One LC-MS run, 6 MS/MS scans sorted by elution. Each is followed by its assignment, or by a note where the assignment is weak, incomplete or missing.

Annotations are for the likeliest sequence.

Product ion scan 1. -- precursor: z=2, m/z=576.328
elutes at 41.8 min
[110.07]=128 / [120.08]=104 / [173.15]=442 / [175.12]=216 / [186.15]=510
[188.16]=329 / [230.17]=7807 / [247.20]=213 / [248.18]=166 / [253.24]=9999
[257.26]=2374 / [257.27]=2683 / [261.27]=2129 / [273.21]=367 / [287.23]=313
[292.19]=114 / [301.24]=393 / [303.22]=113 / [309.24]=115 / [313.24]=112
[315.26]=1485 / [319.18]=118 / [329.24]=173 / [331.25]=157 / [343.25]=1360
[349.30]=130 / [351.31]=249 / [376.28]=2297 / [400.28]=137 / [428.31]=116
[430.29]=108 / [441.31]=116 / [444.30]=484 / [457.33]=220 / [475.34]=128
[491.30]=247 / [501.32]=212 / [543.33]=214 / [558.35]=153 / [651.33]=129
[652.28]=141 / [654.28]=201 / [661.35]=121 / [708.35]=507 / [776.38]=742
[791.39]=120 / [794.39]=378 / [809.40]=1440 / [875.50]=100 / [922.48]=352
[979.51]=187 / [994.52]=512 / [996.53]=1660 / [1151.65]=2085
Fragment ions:
376.28 → y1 +K[+229.1629]
491.30 → y2 +D
651.33 → y4 +GC
708.35 → y5 +G
809.40 → y6 +T
343.25 → b1 +[+229.1629]-I
444.30 → b2 +T
501.32 → b3 +G
558.35 → b4 +G
661.35 → b5 +C
776.38 → b6 +D
791.39 → y6-H2O
315.26 → a1
1151.65 → parent
230.17 → intact tag
Possible identities:
1. [+229.1629]-ITGGCDK[+229.1629], 0.85
2. something unlisted, 0.15

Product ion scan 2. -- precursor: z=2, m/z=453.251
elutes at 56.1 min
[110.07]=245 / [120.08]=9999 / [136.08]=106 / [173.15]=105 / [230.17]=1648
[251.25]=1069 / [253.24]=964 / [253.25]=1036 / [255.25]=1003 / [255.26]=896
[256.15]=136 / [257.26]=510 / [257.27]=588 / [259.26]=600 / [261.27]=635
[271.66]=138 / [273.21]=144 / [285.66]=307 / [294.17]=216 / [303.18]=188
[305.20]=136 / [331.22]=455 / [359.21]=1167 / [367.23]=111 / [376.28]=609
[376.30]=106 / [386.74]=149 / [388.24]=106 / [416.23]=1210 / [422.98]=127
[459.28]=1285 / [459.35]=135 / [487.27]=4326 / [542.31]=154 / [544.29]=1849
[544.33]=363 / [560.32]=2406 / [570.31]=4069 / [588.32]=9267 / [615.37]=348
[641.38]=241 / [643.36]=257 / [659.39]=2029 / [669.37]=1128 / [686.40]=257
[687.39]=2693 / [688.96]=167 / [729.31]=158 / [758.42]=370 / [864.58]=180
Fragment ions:
359.21 → b1 +(+229.16)-E
416.23 → b2 +G
487.27 → b3 +A
544.29 → b4 +G
331.22 → a1
388.24 → a2
459.28 → a3
230.17 → intact tag
Possible identities:
1. (+229.16)-EGAGPRS isolated at M+3, 0.85
2. something unlisted, 0.15
Calculated mass: 901.4820 Da; Protein's organism: Pisum sativum

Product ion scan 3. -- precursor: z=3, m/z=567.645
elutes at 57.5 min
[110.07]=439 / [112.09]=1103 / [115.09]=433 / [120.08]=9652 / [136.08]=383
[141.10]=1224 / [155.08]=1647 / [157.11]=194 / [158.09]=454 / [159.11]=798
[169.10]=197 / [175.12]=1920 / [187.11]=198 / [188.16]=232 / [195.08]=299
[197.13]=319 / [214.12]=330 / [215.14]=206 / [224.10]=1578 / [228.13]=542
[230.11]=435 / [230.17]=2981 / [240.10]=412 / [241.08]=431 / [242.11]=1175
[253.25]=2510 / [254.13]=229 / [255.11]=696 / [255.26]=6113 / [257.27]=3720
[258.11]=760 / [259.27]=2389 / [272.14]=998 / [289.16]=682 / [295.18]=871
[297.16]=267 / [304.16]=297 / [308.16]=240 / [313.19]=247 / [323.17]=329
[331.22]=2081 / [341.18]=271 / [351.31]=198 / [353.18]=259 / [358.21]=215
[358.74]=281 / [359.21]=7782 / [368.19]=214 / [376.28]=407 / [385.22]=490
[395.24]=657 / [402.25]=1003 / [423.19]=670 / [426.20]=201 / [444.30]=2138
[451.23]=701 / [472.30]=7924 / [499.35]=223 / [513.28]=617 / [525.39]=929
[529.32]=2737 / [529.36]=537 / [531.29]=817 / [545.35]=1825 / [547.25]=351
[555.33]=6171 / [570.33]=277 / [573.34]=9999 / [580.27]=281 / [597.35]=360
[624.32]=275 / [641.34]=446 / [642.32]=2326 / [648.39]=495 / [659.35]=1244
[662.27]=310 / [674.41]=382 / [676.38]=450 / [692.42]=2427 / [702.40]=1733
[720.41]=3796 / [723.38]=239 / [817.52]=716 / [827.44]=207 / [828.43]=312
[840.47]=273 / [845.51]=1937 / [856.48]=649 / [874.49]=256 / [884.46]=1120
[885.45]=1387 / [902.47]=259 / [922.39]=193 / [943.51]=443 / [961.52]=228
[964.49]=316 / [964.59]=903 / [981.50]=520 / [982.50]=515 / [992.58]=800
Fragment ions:
175.12 → y1 +R
289.16 → y2 +N
402.25 → y3 +I
531.29 → y4 +E
659.35 → y5 +Q
827.44 → y7 +S(-18.01)V
884.46 → y8 +G
981.50 → y9 +P
359.21 → b1 +(+229.16)-E
472.30 → b2 +L
573.34 → b3 +T
720.41 → b4 +F
874.49 → b6 +PG
943.51 → b7 +S(-18.01)
157.11 → y1-H2O
158.09 → y1-NH3
272.14 → y2-NH3
385.22 → y3-NH3
513.28 → y4-H2O
641.34 → y5-H2O
642.32 → y5-NH3
555.33 → b3-H2O
702.40 → b4-H2O
856.48 → b6-H2O
331.22 → a1
444.30 → a2
545.35 → a3
692.42 → a4
141.10 → internal S(-18.01)V-CO
155.08 → internal PG
169.10 → internal S(-18.01)V
197.13 → internal LT-H2O
215.14 → internal LT
224.10 → internal PGS(-18.01)
228.13 → internal VQ
230.11 → internal QE-CO
240.10 → internal QE-H2O
258.11 → internal QE
297.16 → internal S(-18.01)VQ
323.17 → internal PGS(-18.01)V
426.20 → internal S(-18.01)VQE
451.23 → internal PGS(-18.01)VQ
580.27 → internal PGS(-18.01)VQE
112.09 → imm(R-NH3)
120.08 → imm(F)
230.17 → intact tag
Possible identities:
1. (+229.16)-ELTFPGS(-18.01)VQEINR, 0.40
2. something unlisted, 0.60

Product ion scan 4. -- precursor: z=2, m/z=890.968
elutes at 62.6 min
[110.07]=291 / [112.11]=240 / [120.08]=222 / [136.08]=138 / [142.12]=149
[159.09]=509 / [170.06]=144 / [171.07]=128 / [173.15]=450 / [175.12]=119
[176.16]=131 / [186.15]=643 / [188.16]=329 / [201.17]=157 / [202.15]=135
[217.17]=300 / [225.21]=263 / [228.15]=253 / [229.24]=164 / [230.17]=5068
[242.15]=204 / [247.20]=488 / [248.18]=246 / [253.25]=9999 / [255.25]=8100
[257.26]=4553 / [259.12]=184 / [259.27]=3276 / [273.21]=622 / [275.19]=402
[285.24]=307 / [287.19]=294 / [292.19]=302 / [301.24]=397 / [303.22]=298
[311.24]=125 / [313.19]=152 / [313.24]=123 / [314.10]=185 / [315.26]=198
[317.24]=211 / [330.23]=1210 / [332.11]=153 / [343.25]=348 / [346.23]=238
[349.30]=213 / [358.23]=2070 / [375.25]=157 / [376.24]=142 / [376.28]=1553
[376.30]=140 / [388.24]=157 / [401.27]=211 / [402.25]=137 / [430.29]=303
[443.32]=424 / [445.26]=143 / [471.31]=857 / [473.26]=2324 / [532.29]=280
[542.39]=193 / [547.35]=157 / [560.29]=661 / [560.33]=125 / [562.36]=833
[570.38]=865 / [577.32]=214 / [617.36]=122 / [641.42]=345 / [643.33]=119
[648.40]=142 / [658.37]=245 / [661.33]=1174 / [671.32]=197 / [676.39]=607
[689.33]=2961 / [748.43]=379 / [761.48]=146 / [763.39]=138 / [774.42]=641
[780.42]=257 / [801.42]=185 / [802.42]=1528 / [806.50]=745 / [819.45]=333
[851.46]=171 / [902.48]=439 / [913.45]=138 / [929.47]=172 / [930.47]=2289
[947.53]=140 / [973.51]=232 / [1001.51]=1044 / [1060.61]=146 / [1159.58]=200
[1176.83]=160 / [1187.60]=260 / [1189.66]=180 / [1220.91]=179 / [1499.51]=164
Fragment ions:
376.28 → y1 +K(+229.16)
780.42 → y3 +WW(+31.99)
851.46 → y4 +A
358.23 → b1 +(+229.16)-Q
473.26 → b2 +D
560.29 → b3 +S
689.33 → b4 +E
802.42 → b5 +L
930.47 → b6 +Q
1001.51 → b7 +A
1187.60 → b8 +W
577.32 → y2-NH3
763.39 → y3-NH3
671.32 → b4-H2O
913.45 → b6-NH3
330.23 → a1
445.26 → a2
532.29 → a3
661.33 → a4
774.42 → a5
902.48 → a6
973.51 → a7
313.19 → internal LQA
314.10 → internal DSE-H2O
332.11 → internal DSE
159.09 → imm(W)
230.17 → intact tag
Possible identities:
1. (+229.16)-QDSELQAWW(+31.99)K(+229.16), 0.45
2. (+229.16)-QDSELQAW(+31.99)WK(+229.16), 0.45
The peaks do not settle the modification site.

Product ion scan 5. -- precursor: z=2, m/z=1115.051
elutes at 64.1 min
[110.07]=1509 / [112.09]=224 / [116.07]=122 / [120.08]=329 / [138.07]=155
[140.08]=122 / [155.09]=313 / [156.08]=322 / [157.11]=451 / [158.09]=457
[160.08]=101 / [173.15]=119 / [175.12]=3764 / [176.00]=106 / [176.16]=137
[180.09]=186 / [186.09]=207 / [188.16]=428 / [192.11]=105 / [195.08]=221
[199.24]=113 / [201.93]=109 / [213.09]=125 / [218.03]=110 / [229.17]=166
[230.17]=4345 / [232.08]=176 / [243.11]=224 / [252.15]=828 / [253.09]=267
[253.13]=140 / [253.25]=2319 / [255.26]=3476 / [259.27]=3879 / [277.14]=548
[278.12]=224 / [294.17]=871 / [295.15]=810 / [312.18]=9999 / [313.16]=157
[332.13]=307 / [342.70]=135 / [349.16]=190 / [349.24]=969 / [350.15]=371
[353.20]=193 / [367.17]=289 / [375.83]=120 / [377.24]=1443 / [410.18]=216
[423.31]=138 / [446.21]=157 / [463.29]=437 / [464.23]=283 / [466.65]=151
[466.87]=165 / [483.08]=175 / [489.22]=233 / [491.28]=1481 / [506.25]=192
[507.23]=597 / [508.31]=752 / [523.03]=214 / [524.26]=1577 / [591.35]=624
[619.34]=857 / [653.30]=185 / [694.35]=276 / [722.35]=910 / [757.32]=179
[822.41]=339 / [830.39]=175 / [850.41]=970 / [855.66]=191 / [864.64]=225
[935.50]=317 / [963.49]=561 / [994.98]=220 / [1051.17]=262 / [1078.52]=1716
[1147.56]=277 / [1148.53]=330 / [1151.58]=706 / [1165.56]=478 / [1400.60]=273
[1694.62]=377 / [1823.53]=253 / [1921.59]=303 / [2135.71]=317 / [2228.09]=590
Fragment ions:
175.12 → y1 +R
312.18 → y2 +H
524.26 → y4 +PD
653.30 → y5 +E
1151.58 → y10
377.24 → b1 +[+229.1629]-F
491.28 → b2 +N
619.34 → b3 +Q
722.35 → b4 +C
850.41 → b5 +Q
963.49 → b6 +L
1078.52 → b7 +D
1165.56 → b8 +S
157.11 → y1-H2O
158.09 → y1-NH3
294.17 → y2-H2O
295.15 → y2-NH3
410.18 → y3-NH3
506.25 → y4-H2O
507.23 → y4-NH3
1148.53 → b8-NH3
349.24 → a1
463.29 → a2
591.35 → a3
694.35 → a4
822.41 → a5
935.50 → a6
186.09 → internal NA
213.09 → internal PD
232.08 → internal QC
243.11 → internal NQ
253.09 → internal DH
350.15 → internal PDH
110.07 → imm(H)
112.09 → imm(R-NH3)
120.08 → imm(F)
230.17 → intact tag
Possible identities:
1. [+229.1629]-FNQCQLDSINALEPDHR, 0.90

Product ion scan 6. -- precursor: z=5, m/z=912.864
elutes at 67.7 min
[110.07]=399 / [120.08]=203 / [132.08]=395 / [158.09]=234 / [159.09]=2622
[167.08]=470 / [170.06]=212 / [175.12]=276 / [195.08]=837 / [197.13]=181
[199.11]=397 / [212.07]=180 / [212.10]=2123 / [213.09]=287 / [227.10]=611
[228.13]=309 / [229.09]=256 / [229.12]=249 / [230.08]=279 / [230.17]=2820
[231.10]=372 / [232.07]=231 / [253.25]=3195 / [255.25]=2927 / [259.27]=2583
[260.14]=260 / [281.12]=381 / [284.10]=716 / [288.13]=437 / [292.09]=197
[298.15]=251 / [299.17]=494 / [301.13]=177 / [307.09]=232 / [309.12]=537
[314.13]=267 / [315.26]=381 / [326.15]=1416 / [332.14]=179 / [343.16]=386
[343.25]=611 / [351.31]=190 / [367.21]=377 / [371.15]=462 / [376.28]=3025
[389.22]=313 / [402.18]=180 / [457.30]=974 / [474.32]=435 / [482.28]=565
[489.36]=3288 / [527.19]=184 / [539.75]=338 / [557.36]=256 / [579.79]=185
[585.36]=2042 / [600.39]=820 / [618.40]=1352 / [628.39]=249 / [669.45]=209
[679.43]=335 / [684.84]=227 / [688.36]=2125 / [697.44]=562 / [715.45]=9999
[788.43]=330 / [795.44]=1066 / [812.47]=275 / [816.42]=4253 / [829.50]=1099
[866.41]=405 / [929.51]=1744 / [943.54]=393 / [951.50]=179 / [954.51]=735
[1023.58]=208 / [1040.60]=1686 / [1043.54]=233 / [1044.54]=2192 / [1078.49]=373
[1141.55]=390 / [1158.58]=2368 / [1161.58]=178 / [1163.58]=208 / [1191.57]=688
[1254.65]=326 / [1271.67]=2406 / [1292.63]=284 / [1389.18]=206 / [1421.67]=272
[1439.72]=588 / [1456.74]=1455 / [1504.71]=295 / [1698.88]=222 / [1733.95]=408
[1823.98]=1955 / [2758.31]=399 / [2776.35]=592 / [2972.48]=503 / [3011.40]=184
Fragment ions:
376.28 → y1 +K[+229.1629]
489.36 → y2 +L
618.40 → y3 +E
715.45 → y4 +P
829.50 → y5 +N
943.54 → y6 +N
1040.60 → y7 +P
343.25 → b1 +[+229.1629]-L
457.30 → b2 +N
585.36 → b3 +Q
688.36 → b4 +C
816.42 → b5 +Q
929.51 → b6 +L
1044.54 → b7 +D
1158.58 → b8 +N
1271.67 → b9 +I
1456.74 → b11 +NA
1698.88 → b13 +LE
2776.35 → b23
600.39 → y3-H2O
697.44 → y4-H2O
812.47 → y5-NH3
1023.58 → y7-NH3
1141.55 → b8-NH3
1439.72 → b11-NH3
2972.48 → b25-H2O
315.26 → a1
557.36 → a3
788.43 → a5
199.11 → internal EP-CO
212.10 → internal NP
213.09 → internal PD
227.10 → internal EP
228.13 → internal NI
229.09 → internal NN
229.12 → internal LD
230.08 → internal DN
231.10 → internal TE
232.07 → internal QC
260.14 → internal TW-CO
288.13 → internal TW
299.17 → internal INA
301.13 → internal WN
314.13 → internal TET-H2O
326.15 → internal NPN
332.14 → internal TET
343.16 → internal LDN
402.18 → internal TWN
110.07 → imm(H)
159.09 → imm(W)
230.17 → intact tag
Possible identities:
1. [+229.1629]-LNQCQLDNINALEPDHRVESEAGLTETWNPNNPELK[+229.1629], 0.90

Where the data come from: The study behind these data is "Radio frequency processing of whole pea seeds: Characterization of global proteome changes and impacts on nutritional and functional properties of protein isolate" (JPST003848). Material from Lathyrus oleraceus subsp. oleraceus was analysed. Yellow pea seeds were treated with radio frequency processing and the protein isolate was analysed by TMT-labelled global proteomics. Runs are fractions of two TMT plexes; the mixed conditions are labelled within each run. Enzyme used for proteolysis: trypsin. Source instrument: Q Exactive.